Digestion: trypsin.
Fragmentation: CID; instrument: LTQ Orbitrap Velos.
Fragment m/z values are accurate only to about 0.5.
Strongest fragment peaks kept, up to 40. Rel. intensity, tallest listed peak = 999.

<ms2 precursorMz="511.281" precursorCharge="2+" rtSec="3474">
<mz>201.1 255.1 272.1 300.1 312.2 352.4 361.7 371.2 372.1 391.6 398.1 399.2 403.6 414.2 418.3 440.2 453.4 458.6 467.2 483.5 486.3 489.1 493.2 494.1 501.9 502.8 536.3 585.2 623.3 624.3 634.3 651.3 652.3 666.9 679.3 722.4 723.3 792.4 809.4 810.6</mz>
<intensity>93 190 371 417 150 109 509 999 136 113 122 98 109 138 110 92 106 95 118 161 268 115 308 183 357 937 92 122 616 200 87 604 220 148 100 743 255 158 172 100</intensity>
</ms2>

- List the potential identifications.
  WLVHDPVR
Certainty: 0.99

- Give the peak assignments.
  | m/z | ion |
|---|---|
| 272.1 | a2 |
| 300.1 | b2 |
| 312.2 | y5^2+ |
| 361.7 | y6^2+ |
| 371.2 | y3 or a3 |
| 399.2 | b3 |
| 418.3 | y7^2+ |
| 486.3 | y4 |
| 536.3 | b4 |
| 623.3 | y5 |
| 624.3 | y5 13C |
| 651.3 | b5 |
| 652.3 | b5 13C |
| 722.4 | y6 |
| 723.3 | y6 13C |

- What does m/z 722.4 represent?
  The ion y6 gives the peak at m/z 722.4; it corresponds to the last 6 residues (VHDPVR), charge 1+.

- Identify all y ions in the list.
  y4, y5, y6 and y7.

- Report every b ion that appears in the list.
  b2, b3, b4 and b5.

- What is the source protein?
  Esterase (MXAN_4392, Q1D458), residues 253 to 260.